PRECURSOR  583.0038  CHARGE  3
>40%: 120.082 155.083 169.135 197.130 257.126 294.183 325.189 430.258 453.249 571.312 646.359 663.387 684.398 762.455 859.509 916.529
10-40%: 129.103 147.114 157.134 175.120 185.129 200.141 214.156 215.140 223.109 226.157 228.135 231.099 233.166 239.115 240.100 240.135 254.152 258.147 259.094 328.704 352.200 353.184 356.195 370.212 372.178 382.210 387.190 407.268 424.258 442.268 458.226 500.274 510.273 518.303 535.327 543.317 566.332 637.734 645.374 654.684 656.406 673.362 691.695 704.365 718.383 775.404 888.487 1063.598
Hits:
* IAKEEIFGPVQQIFK, almost certain, 99%
PTMs: none
Theoretical neutral mass: 1745.9716 Da
Matched intensity: 81%
Bond coverage: 12 of 14
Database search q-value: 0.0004
Protein: aldehyde dehydrogenase (NAD(+)) (MGAL_10B092380B, A0A8B6DV58)
Residues: 222-236
Organism: Mytilus galloprovincialis
Precursor neutral mass: 1745.990 Da
Peak labels: 120.082 [Imm-F]; 129.103 [y1-H2O]; 147.114 [y1]; 155.083 [GP internal]; 157.134 [a2]; 169.135 [PV-CO internal]; 185.129 [b2]; 197.130 [PV internal]; 200.141 [AK internal]; 228.135 [VQ internal]; 231.099 [EE-CO internal]; 240.135 [KE-H2O internal]; 254.152 [GPV internal]; 257.126 [QQ internal]; 258.147 [KE internal]; 259.094 [EE internal]; 294.183 [y2]; 325.189 [PVQ internal]; 356.195 [VQQ internal]; 370.212 [QQI internal]; 372.178 [EEI internal]; 382.210 [GPVQ internal]; 387.190 [KEE internal]; 407.268 [y3]; 424.258 [b4-H2O]; 430.258 [y7^2+]; 442.268 [b4]; 453.249 [PVQQ internal]; 458.226 [AKEE internal]; 500.274 [KEEI internal]; 518.303 [y4-NH3]; 535.327 [y4]; 543.317 [a5]; 566.332 [PVQQI internal]; 571.312 [b5]; 646.359 [y5-NH3]; 656.406 [a6]; 663.387 [y5]; 684.398 [b6]; 762.455 [y6]; 859.509 [y7]; 888.487 [b8]; 916.529 [y8]; 1063.598 [y9]

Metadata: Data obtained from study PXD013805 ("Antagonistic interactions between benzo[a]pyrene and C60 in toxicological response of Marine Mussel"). The sample under study is from Mytilus galloprovincialis. Conditions of this sample: material: digestive gland. Protease for the digest: trypsin. Instrument of acquisition: LTQ Orbitrap Velos.